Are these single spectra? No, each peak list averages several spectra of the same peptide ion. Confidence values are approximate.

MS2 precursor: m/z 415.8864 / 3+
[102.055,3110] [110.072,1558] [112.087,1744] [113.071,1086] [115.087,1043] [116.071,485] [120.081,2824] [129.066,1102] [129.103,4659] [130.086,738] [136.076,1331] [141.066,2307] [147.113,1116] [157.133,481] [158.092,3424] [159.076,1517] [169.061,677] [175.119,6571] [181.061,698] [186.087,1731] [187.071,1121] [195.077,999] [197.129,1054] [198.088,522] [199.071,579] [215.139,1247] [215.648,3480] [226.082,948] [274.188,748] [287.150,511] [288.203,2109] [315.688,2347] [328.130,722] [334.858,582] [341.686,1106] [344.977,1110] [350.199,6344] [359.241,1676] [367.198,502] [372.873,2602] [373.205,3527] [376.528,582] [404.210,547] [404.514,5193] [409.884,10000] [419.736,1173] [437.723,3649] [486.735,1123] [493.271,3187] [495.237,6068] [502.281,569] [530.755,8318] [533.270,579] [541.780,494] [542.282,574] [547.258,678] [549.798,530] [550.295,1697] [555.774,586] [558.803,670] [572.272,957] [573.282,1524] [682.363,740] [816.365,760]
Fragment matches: {"175.119": "y1 +R", "274.188": "y2 +V", "215.648": "y3++ +R", "350.199": "y6++ +PGD", "334.858": "y8+++ +FR", "558.803": "y9++ +N", "372.873": "y9+++", "547.258": "b4", "816.365": "b7 +PGD", "486.735": "b8++ +R", "158.092": "y1-NH3", "682.363": "y6-NH3", "341.686": "y6-NH3++", "419.736": "y7-NH3++", "493.271": "y8-NH3++", "549.798": "y9-H2O++", "550.295": "y9-NH3++", "226.082": "b2-H2O", "102.055": "a1", "409.884": "parent-H2O+++", "112.087": "R-NH3 immonium", "120.081": "F immonium", "373.205": "y9+++ M+1"}
Possible peptides:
1. ENFRPGDRVR (confidence 0.99)
Modified residues: none
Calculated monoisotopic mass: 1244.6374 Da
Source protein: Transcription termination/antitermination protein NusA (nusA, P0AFF6)
Species: Escherichia coli

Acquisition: Origin (species): Escherichia coli. Precursor fragmentation: HCD.